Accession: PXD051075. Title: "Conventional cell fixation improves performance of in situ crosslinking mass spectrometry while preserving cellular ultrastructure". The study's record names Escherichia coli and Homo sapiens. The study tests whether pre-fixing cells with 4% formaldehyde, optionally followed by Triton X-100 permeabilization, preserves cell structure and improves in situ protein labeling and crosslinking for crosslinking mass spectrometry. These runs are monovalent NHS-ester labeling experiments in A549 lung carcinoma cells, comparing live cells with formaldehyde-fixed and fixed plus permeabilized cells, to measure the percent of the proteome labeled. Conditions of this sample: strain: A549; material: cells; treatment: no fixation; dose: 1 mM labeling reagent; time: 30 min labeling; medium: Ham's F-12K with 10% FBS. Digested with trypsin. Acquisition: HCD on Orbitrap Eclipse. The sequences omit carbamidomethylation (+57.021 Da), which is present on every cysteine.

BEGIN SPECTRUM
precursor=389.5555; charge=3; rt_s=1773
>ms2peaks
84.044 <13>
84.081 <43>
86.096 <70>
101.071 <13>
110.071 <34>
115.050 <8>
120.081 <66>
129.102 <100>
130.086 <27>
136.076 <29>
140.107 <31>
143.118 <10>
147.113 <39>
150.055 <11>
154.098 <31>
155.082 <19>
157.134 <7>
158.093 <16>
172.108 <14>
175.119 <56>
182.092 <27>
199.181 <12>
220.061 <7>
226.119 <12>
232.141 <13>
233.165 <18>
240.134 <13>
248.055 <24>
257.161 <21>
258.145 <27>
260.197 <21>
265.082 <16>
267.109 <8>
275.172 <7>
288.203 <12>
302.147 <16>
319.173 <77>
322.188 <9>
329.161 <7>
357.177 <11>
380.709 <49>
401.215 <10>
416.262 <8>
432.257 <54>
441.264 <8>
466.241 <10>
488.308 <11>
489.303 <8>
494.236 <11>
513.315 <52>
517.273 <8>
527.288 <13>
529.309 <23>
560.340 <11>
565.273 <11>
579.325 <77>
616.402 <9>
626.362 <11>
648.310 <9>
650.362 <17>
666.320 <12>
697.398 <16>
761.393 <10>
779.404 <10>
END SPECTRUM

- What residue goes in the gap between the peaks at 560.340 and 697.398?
  Spacing 137.058 -> histidine (H), residue mass 137.059.

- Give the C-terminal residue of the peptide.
  Lysine, written K.

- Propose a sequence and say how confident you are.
  1) LGDK(+56.03)HATLQK (good)

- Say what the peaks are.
  84.044: imm Q-17, 84.081: imm K-17, 86.096: imm L/I, 101.071: imm Q, 110.071: imm H, 129.102: y1-18, 130.086: y1-17, 143.118: a2, 147.113: y1, 257.161: y2-18, 258.145: a3, 275.172: y2, 357.177: int GDK(+56.03), 432.257: y7-18^2+, 441.264: y7^2+, 489.303: y4, 494.236: int GDK(+56.03)H, 527.288: y9^2+, 560.340: y5, 697.398: y6, 761.393: b7-18, 779.404: b7

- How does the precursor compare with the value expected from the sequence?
  Calc. m/z 389.5558, error -0.7 ppm.